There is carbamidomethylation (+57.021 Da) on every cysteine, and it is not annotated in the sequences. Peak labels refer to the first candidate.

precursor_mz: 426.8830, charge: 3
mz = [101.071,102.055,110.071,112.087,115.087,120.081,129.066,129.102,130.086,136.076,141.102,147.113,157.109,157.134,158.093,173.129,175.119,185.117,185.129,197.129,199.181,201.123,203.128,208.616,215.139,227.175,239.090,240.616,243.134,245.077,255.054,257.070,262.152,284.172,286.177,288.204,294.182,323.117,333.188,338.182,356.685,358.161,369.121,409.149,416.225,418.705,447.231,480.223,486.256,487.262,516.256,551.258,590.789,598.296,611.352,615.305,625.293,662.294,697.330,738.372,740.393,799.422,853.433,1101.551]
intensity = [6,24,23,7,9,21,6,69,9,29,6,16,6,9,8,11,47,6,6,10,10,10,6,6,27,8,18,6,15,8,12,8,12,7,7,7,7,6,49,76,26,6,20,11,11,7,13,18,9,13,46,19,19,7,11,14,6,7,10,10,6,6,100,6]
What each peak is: 175.12 y1 +R, 262.15 y2 +S, 333.19 y3 +A, 480.22 y4 +M[Oxidation], 240.62 y4 2+, 551.26 y5 +A, 486.26 b4, 799.42 b7 +LEA, 157.11 y1-H2O, 158.09 y1-NH3, 416.23 y4-CH4SO, 208.62 y4-CH4SO 2+, 487.26 y5-CH4SO, 662.29 y6-H2O, 1101.55 y10-CH4SO, 102.06 Imm-E, 112.09 Imm-R-NH3
Match: IKDELEAM[Oxidation]ASR
Assignment confidence: near certain
Modified residues: oxidation on M8
Precursor mass error: -1.1 ppm
Explained intensity: 25%
Cleavages seen: 6 of 10
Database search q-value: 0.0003
Observed mass: 1277.627 Da
Residues the ladder does not order: I1-E4, L5-E6

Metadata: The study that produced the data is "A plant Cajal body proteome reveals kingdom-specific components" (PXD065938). The biological source of the sample is Nicotiana benthamiana. Conditions of this sample: material: leaf nuclear fractions and isolated Cajal bodies; extract: fluorescence-activated sorted nuclei and particles, crosslink reversed; method: label-free, Orbitrap Exploris 480, top20 HCD; pooled peak list. The peptides result from digestion with trypsin. Fragments with a clear isotope pattern were recalculated as singly charged ions.